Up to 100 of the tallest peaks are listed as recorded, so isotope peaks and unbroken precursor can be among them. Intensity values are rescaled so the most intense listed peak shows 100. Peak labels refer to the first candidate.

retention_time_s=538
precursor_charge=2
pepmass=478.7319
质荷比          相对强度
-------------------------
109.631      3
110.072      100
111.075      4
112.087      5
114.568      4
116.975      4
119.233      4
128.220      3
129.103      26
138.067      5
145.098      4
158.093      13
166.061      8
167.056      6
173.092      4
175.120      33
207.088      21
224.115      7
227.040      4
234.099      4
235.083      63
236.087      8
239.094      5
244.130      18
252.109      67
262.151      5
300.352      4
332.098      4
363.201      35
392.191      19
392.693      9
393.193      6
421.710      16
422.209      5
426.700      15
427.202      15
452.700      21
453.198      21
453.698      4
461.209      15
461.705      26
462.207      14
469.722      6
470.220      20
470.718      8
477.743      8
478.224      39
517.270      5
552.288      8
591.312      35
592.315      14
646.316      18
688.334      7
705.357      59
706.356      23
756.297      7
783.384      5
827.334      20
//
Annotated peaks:
y1 +R	175.120
y2 +S	262.151
y3 +T	363.201
y5 +LD	591.312
y6 +N	705.357
y7++ +H	421.710
b2 +NH	252.109
y1-NH3	158.093
y6-NH3	688.334
b2-H2O	234.099
b2-NH3	235.083
a2	224.115
precursor-H2O++	469.722
precursor-NH3++	470.220
imm(H)	110.072
imm(R-NH3)	112.087
imm(H) M+1	111.075
b2-NH3 M+1	236.087
y7++ M+1	422.209
precursor-NH3++ M+1	470.718
y5 M+1	592.315
y6 M+1	706.356
Leading candidate: NHNLDTSR, very strong, 99%
Molecular formula: C37H61N15O15
Mass error: +2.2 ppm
Explained intensity: 57%
Bond coverage: 6 of 7
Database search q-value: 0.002
Organism: Oryza sativa
Observed mass: 955.449 Da
Peptide ends: one end was not made by the enzyme
Residues the ladder does not order: L4-D5

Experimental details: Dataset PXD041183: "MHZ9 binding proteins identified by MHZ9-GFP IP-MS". Organism(s): Oryza sativa. The sample: material: etiolated seedlings; treatment: ethylene; dose: 10 μL/L; time: 8 h ethylene, 2-day-old seedlings; extract: GFP-Trap immunoprecipitation. Cleaved with trypsin. Acquisition instrument: Q Exactive.